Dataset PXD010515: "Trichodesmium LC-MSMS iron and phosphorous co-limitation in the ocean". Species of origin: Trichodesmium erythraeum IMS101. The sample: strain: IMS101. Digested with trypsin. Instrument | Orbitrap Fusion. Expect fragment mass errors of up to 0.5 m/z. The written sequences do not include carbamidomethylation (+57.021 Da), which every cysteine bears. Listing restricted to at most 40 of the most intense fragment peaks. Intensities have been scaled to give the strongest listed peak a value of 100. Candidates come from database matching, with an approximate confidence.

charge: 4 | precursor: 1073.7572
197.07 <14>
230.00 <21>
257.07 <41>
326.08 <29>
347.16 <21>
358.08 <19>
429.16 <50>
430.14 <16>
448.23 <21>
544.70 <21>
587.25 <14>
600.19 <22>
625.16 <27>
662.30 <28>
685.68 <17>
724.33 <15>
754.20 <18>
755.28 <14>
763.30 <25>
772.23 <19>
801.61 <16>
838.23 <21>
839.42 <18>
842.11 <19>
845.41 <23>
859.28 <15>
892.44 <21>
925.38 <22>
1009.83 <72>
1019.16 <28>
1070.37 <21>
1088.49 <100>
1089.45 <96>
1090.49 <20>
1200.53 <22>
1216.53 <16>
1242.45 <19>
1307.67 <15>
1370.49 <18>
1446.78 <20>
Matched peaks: 347.16 [y3 +LSK]; 448.23 [y4 +T]; 662.30 [y6 +DV]; 763.30 [y7 +T]; 892.44 [y8 +E]; 1088.49 [y10 +PV]; 544.70 [y10^2+]; 1216.53 [y11 +Q]; 429.16 [b4]; 625.16 [b6 +PV]; 754.20 [b7 +E]; 1200.53 [b11]; 838.23 [b8-NH3]; 925.38 [b9-NH3]; 1370.49 [b13-H2O]; 430.14 [b4 M+1]
Match: ATQQPVETSEESTATQQPVETSEESTATQQPVETDVTLSK
Posterior probability: 90%
Alternatives: none
PTMs: none; Elemental formula: C176H287N47O77; Theoretical neutral mass: 4290.9987 Da; Error: +0.2 ppm; Explained intensity: 42%; Cleavages seen: 11 of 39; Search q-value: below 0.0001; Source protein: CpcD phycobilisome linker-like (Tery_0986, Q117F8); Protein positions: 228-267; Observed mass: 4291.000 Da